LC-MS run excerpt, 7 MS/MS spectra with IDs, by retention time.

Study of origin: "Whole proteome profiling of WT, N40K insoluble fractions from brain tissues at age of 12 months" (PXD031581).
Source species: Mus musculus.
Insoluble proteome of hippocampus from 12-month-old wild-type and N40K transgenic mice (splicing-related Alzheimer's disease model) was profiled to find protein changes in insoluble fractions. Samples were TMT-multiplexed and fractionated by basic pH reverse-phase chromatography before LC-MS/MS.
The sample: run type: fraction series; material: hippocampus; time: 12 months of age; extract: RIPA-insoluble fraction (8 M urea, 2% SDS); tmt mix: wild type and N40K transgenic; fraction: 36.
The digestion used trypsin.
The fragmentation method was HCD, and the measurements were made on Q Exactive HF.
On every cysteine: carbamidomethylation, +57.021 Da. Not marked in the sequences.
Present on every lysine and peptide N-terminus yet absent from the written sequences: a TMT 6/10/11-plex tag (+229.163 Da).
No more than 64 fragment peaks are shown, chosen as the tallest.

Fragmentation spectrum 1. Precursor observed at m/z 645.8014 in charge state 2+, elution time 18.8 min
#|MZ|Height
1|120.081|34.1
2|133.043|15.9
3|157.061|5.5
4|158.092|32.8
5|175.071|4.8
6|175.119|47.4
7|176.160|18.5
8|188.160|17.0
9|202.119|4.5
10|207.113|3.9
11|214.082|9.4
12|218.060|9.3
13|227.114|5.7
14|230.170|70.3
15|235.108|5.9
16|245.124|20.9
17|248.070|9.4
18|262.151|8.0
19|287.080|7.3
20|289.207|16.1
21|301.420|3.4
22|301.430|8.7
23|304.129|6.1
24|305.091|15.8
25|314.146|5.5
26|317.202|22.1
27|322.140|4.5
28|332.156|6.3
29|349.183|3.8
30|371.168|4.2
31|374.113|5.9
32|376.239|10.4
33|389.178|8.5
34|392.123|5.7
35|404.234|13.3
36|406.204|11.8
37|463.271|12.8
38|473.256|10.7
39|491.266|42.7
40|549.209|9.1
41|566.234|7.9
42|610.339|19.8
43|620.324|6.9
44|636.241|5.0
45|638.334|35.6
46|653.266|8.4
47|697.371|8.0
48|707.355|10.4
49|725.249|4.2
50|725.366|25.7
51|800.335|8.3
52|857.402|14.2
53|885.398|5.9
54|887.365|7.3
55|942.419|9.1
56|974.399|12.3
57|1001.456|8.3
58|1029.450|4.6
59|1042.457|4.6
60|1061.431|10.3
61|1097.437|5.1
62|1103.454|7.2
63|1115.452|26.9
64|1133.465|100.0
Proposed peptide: SSSFSCGSSR, 99%
Fragment ions: {"120.08": "immonium F", "133.04": "immonium C(cam)", "157.06": "SS-H2O internal", "158.09": "y1-NH3", "175.07": "SS internal", "175.12": "y1", "207.11": "SF-CO internal", "218.06": "CG internal", "230.17": "tag ion", "235.11": "SF internal", "245.12": "y2-NH3", "248.07": "SC internal", "262.15": "y2", "287.08": "SCG-H2O internal", "289.21": "a1", "304.13": "SSF-H2O internal", "305.09": "SCG internal", "317.20": "b1", "322.14": "SSF internal", "332.16": "y3-NH3", "349.18": "y3", "376.24": "a2", "389.18": "y4-NH3", "392.12": "SCGS internal", "404.23": "b2", "406.20": "y4", "463.27": "a3", "473.26": "b3-H2O", "491.27": "b3", "549.21": "y5-NH3", "566.23": "y5", "610.34": "a4", "620.32": "b4-H2O", "636.24": "y6-NH3", "638.33": "b4", "653.27": "y6", "697.37": "a5", "707.36": "b5-H2O", "725.37": "b5", "800.34": "y7", "857.40": "a6", "885.40": "b6", "887.37": "y8", "942.42": "b7", "974.40": "y9", "1001.46": "a8", "1029.45": "b8"}

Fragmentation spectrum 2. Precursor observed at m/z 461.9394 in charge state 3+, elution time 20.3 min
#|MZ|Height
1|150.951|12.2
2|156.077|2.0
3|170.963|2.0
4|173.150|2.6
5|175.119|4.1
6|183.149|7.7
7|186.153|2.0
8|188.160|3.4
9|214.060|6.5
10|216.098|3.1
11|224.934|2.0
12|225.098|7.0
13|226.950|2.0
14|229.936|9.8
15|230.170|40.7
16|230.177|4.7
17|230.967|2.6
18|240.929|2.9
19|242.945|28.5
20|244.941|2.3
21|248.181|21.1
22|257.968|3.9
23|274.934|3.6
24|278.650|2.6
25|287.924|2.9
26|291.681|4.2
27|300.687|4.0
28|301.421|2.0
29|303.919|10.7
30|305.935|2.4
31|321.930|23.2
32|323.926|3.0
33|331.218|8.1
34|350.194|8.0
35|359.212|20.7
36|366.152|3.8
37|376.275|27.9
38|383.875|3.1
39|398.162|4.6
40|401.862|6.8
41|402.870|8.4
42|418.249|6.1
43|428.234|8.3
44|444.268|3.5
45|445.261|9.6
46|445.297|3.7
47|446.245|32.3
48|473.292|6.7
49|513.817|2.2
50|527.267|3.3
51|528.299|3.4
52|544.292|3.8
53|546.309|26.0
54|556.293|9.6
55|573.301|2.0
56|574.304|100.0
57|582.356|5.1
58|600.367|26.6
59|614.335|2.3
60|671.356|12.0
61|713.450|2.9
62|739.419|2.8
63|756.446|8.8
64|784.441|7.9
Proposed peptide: ESQPLHSK, 99%
Fragment ions: {"216.10": "SQ internal", "225.10": "HS internal", "230.17": "tag ion", "291.68": "y3-H2O++", "300.69": "y3++", "331.22": "a1", "359.21": "b1", "376.28": "y1", "418.25": "a2", "428.23": "b2-H2O", "445.30": "y2-H2O", "446.25": "b2", "546.31": "a3", "556.29": "b3-H2O", "574.30": "b3", "582.36": "y3-H2O", "600.37": "y3", "671.36": "b4", "713.45": "y4", "756.45": "a5", "784.44": "b5"}

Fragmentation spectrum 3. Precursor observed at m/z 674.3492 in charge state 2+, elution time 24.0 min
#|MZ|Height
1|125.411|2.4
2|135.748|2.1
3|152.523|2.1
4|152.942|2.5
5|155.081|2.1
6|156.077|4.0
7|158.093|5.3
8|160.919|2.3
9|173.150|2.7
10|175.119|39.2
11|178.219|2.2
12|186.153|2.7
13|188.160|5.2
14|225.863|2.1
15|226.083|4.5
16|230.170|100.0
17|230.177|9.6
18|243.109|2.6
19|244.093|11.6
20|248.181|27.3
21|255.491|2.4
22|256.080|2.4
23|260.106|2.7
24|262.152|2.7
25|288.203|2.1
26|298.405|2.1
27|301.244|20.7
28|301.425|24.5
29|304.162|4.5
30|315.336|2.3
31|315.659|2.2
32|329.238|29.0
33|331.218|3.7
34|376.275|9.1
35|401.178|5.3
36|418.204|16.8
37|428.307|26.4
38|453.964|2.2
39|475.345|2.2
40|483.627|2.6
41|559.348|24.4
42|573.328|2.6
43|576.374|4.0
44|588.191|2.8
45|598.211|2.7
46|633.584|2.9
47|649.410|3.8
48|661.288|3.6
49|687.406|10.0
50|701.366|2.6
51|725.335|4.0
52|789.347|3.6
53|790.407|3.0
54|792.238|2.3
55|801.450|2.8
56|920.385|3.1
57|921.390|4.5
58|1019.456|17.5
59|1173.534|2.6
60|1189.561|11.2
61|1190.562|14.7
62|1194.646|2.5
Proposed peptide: VVMQNENER, 99%
Fragment ions: {"158.09": "y1-NH3", "175.12": "y1", "226.08": "NE-H2O internal", "230.17": "tag ion", "243.11": "QN internal", "244.09": "NE internal", "260.11": "MQ internal", "301.24": "a1", "304.16": "y2", "329.24": "b1", "401.18": "y3-NH3", "418.20": "y3", "428.31": "b2", "559.35": "b3", "661.29": "y5", "687.41": "b4", "789.35": "y6", "801.45": "b5", "920.39": "y7", "1019.46": "y8"}

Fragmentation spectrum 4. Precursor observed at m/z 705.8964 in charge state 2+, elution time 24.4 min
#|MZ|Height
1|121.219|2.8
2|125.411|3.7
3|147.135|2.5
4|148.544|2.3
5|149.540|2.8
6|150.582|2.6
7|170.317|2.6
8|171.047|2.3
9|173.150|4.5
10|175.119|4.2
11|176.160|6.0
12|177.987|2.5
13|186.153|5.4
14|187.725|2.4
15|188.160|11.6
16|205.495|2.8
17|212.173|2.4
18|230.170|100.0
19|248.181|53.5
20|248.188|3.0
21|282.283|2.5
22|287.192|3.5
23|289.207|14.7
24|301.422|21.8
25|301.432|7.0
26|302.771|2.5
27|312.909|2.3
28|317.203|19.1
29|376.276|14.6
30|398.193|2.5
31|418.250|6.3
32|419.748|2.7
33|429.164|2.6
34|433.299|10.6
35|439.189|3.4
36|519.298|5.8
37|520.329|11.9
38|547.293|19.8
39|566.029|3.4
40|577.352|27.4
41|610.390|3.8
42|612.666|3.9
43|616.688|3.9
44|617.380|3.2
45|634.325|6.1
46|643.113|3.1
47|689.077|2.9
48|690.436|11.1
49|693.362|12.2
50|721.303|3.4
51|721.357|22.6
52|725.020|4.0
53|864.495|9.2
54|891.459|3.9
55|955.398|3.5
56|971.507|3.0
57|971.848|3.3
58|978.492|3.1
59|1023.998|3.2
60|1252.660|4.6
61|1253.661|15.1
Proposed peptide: STESSIGSGK, 99%
Fragment ions: {"230.17": "tag ion", "289.21": "a1", "317.20": "b1", "376.28": "y1", "418.25": "b2", "433.30": "y2", "519.30": "a3", "520.33": "y3", "547.29": "b3", "577.35": "y4", "634.33": "b4", "690.44": "y5", "693.36": "a5", "721.36": "b5", "864.50": "y7", "891.46": "b7", "978.49": "b8"}

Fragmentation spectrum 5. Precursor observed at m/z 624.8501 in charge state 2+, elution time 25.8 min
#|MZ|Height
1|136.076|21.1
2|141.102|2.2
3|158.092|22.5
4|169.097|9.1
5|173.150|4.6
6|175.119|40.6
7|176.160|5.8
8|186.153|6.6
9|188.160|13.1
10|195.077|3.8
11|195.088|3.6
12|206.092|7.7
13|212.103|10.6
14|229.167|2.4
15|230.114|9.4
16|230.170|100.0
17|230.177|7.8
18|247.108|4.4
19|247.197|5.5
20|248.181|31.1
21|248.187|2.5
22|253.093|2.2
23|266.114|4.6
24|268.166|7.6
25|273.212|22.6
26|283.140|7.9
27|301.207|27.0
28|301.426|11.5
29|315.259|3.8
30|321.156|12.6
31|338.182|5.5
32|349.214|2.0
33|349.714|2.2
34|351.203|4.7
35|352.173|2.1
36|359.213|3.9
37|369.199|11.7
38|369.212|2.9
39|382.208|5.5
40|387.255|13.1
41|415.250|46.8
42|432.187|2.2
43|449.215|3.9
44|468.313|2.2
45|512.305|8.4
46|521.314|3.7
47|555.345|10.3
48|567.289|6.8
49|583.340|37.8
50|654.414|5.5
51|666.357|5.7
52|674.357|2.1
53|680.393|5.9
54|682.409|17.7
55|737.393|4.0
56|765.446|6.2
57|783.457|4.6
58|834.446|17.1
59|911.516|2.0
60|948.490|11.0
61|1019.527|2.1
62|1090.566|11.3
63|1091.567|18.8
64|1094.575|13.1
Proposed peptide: ANPAVTQYR, 99%
Fragment ions: {"136.08": "immonium Y", "141.10": "PA-CO internal", "158.09": "y1-NH3", "169.10": "PA internal", "175.12": "y1", "212.10": "NP internal", "230.11": "TQ internal", "230.17": "tag ion", "268.17": "PAV internal", "273.21": "a1", "283.14": "NPA internal", "301.21": "b1", "321.16": "y2-NH3", "338.18": "y2", "369.20": "y6++", "369.21": "PAVT internal", "382.21": "NPAV internal", "387.26": "a2", "415.25": "b2", "449.22": "y3-NH3", "512.31": "b3", "555.35": "a4", "567.29": "y4", "583.34": "b4", "654.41": "a5", "666.36": "y5", "682.41": "b5", "737.39": "y6", "765.45": "b6-H2O", "783.46": "b6", "834.45": "y7", "911.52": "b7", "948.49": "y8"}

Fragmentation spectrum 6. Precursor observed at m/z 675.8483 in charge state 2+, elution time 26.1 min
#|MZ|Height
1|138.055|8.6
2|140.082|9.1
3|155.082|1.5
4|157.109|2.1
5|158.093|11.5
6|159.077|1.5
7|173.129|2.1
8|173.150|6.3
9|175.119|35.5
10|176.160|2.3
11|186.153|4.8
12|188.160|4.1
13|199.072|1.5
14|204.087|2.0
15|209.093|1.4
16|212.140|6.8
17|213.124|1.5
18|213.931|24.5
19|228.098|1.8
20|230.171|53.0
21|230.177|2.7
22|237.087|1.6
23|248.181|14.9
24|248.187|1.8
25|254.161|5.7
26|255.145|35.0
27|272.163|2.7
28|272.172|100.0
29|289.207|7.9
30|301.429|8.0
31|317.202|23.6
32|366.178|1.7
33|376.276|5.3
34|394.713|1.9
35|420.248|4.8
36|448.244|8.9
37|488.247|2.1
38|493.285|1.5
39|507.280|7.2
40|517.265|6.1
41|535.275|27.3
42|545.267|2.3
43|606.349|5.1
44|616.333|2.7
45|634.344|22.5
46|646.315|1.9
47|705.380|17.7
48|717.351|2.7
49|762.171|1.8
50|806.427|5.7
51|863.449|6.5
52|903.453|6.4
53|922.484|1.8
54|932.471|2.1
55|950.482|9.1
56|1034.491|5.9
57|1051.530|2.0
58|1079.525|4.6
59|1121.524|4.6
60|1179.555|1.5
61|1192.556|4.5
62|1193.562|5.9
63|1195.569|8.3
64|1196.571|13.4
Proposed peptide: SMSVATGSEPR, 99%
Fragment ions: {"157.11": "y1-H2O", "158.09": "y1-NH3", "159.08": "TG internal", "175.12": "y1", "230.17": "tag ion", "254.16": "y2-H2O", "255.15": "y2-NH3", "272.17": "y2", "289.21": "a1", "317.20": "b1", "420.25": "a2", "448.24": "b2", "488.25": "y4", "507.28": "a3", "517.27": "b3-H2O", "535.28": "b3", "545.27": "y5", "606.35": "a4", "616.33": "b4-H2O", "634.34": "b4", "646.32": "y6", "705.38": "b5", "717.35": "y7", "806.43": "b6", "863.45": "b7", "903.45": "y9", "922.48": "a8", "932.47": "b8-H2O", "950.48": "b8", "1034.49": "y10", "1051.53": "a9", "1079.53": "b9"}

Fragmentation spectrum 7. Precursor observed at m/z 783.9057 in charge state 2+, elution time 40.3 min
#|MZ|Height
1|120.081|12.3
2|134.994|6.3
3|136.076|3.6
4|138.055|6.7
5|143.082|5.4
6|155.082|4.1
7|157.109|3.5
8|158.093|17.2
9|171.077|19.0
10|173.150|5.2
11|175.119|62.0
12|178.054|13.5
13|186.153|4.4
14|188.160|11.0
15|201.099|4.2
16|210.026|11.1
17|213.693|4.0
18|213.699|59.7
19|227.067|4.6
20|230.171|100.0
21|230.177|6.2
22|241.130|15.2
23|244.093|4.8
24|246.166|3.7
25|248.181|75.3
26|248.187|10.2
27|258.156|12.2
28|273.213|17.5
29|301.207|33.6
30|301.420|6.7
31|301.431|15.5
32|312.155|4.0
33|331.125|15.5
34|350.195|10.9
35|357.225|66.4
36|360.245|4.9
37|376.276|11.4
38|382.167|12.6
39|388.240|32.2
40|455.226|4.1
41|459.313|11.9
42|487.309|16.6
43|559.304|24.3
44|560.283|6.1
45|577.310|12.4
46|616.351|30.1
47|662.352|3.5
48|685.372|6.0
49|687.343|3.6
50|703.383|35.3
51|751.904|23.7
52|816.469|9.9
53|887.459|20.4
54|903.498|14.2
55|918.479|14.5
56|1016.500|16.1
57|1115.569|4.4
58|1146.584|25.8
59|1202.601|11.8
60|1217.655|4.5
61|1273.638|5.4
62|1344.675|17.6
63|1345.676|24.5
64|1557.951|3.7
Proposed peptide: ASVESLSQDVM(+15.99)R, 99%
Fragment ions: {"157.11": "y1-H2O", "158.09": "y1-NH3", "175.12": "y1", "230.17": "tag ion", "258.16": "y2-CH4SO", "273.21": "a1", "301.21": "b1", "331.13": "SQD internal", "357.23": "y3-CH4SO", "360.25": "a2", "388.24": "b2", "459.31": "a3", "487.31": "b3", "616.35": "b4", "685.37": "b5-H2O", "687.34": "y6-CH4SO", "703.38": "b5", "751.90": "precursor-CH4SO++", "816.47": "b6", "887.46": "y8-CH4SO", "903.50": "b7", "1016.50": "y9-CH4SO", "1115.57": "y10-CH4SO", "1146.58": "b9", "1202.60": "y11-CH4SO"}